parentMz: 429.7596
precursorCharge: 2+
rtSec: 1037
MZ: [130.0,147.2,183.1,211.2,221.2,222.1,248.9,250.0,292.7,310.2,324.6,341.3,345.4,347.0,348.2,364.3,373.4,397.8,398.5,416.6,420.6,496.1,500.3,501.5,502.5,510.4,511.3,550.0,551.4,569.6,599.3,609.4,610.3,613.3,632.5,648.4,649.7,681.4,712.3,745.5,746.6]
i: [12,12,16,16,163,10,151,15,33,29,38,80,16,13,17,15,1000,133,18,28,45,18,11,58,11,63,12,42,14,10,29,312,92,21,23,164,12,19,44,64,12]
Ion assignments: 501.5: y5, 648.4: y6, 324.6: y6++, 745.5: y7, 373.4: y7++, 613.3: b6, 712.3: b7, 502.5: y5 iso1, 746.6: y7 iso1
Possible identities:
* LPM(+15.99)GVVVK: 99%
Formula: C39H71N9O10S
Theoretical neutral mass: 857.5045 Da
Precursor error: +0.2 ppm
Observed mass: 857.505 Da
Stretches of unproven order: G4-V6

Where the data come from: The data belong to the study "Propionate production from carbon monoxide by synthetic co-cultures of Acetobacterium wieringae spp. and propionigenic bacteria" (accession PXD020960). Organisms in this study: Acetobacterium wieringae and Anaerotignum neopropionicum DSM 3847. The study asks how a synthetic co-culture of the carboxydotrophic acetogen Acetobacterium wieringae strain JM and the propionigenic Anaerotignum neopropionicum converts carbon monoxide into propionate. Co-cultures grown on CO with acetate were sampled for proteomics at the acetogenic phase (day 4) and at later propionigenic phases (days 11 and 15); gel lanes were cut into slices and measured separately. Recorded for this sample: strain: Acetobacterium wieringae strain JM + Anaerotignum neopropionicum DSM 3847; material: cell pellet; treatment: carbon monoxide with 20 mM acetate; medium: basal medium with 1 mM formate, 0.1 g/L yeast extract, 20 mM acetate, CO/N2/CO2 (50:30:20) headspace; time: day 4; extract: SDS lysate, in-gel trypsin digest; fraction: gel slice 2. Protein digestion was performed with trypsin. The mass spectrometer used was LTQ Orbitrap, with CID as the fragmentation method. Fragment tolerance: 0.5 m/z.